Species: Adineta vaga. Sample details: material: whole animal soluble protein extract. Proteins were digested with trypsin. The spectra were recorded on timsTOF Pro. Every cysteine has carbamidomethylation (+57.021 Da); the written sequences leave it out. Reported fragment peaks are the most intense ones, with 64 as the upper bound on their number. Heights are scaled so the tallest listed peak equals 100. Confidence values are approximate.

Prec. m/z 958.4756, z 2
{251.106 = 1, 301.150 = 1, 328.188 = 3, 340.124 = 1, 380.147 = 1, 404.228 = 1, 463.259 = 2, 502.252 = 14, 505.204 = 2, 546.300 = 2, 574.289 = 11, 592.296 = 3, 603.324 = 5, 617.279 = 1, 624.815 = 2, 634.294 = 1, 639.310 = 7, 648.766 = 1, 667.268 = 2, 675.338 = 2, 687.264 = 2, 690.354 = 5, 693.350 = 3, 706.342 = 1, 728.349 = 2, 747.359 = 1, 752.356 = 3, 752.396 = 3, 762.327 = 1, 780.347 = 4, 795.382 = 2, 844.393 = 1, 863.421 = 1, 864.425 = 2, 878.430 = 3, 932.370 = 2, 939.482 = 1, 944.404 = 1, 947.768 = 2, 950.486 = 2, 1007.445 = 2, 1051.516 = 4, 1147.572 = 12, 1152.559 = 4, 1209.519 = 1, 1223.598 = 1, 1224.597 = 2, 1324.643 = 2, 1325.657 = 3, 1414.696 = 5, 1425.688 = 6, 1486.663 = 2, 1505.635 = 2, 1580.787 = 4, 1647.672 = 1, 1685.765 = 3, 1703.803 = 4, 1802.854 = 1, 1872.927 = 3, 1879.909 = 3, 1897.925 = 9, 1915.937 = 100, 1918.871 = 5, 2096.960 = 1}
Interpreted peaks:
ion	m/z
y4	502.252
y5	639.310
y6	752.396
y9	1051.516
y10	1152.559
y11	1223.598
y12	1324.643
y13^2+	706.342
y15	1703.803
y16	1802.854
b5	592.296
b6	693.350
b13	1414.696
y7-NH3	863.421
y15-H2O	1685.765
b5-H2O	574.289
b6-H2O	675.338
precursor	1915.937
int EYS	380.147
y11 13C	1224.597
y12 13C	1325.657
Top candidate: LVEYSTATNGQIHPEEK
Certainty: 0.99
Mods: none | Chemical formula: C83H130N22O30 | Monoisotopic mass: 1914.9323 Da | Matched intensity: 61% | Cleavages seen: 10 of 16 | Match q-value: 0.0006 | Observed mass: 1914.937 Da | Residues whose order the peaks leave open: E3-Y4, N9-Q11, P14-K17